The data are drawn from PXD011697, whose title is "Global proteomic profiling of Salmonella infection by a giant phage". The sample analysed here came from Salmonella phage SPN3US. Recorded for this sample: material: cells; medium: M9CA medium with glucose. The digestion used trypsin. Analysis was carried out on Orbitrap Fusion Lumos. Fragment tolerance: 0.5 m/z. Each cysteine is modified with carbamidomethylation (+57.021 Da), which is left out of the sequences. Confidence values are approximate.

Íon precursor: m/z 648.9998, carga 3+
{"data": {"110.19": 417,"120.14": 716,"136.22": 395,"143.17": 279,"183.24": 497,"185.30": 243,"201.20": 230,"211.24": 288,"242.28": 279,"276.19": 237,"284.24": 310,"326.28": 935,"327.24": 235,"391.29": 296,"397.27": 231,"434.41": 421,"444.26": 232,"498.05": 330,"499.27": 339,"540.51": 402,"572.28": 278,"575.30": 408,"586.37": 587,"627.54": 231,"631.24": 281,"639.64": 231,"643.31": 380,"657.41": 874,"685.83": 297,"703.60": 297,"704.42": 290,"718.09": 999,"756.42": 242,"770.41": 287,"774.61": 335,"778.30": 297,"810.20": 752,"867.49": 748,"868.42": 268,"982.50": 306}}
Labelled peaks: 120.14 (F immonium) | 434.41 (y8++) | 444.26 (b4+) | 499.27 (y4+) | 575.30 (b5+) | 586.37 (y5+) | 643.31 (precursor-H2O+++) | 657.41 (y6+) | 685.83 (y12++) | 770.41 (y7+) | 867.49 (y8+) | 868.42 (y8+ M+1) | 982.50 (y9+)
Proposed peptides:
1) SDIQMIFQDPLASLNPR (0.99)
Elemental formula: C85H137N23O27S
Monoisotopic mass: 1943.9775 Da
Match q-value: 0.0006
Neutral mass: 1943.978 Da